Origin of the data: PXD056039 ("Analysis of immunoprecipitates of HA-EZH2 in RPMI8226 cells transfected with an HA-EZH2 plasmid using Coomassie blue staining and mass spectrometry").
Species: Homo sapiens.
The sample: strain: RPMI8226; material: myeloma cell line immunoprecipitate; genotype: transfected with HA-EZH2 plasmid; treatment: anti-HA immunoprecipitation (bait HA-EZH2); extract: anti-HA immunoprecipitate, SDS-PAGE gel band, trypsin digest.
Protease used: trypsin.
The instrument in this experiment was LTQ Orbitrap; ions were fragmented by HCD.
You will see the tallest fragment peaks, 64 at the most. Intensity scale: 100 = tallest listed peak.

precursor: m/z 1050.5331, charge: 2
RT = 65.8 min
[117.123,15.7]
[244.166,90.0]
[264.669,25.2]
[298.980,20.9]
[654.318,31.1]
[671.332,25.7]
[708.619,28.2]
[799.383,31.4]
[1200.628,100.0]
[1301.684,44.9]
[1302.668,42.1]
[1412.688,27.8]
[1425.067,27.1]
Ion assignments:
| m/z | ion |
|---|---|
| 244.17 | y2 |
| 1200.63 | y11 |
| 1301.68 | y12 |
| 671.33 | b6 |
| 799.38 | b7 |
| 1412.69 | y13-17 |
| 654.32 | b6-17 |
Best candidate: VTENNLQTPNPTASEFIPK (confidence 0.60); else something unlisted (confidence 0.40)
Observed mass: 2099.052 Da